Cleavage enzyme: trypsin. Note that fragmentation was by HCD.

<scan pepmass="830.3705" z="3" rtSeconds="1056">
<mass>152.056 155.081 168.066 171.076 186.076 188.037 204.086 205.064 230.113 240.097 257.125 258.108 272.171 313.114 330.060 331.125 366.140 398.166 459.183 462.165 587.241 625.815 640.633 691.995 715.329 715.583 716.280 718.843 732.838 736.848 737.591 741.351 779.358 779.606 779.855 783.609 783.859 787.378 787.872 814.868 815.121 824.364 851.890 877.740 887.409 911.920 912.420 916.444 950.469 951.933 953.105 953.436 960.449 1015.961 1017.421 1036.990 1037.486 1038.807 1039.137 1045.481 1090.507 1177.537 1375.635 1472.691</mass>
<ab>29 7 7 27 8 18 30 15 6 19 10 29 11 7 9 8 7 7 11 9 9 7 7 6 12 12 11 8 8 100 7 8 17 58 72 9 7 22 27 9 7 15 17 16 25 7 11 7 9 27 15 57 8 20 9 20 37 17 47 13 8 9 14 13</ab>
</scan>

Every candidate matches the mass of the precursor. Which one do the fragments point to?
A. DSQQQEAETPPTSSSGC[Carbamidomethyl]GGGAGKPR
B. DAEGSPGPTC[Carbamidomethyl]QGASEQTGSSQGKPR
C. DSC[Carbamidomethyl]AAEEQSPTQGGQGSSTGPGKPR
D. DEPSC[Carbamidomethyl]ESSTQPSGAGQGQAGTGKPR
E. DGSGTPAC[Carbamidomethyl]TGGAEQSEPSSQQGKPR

A fits best.

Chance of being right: 0.99
Identified fragments:
* 736.848 = y16^2+
* 951.933 = y20^2+
* 887.409 = y19^2+
* 787.378 = y17^2+
* 1015.961 = y21^2+
* 851.890 = y18^2+
* 824.364 = precursor-H2O^3+
* 1375.635 = y15
* 1472.691 = y16
* 459.183 = b4
* 272.171 = y2
* 716.280 = b6
* 1177.537 = y13
* 587.241 = b5
* 1090.507 = y12
* 331.125 = b3
* 313.114 = b3-H2O
* 916.444 = y10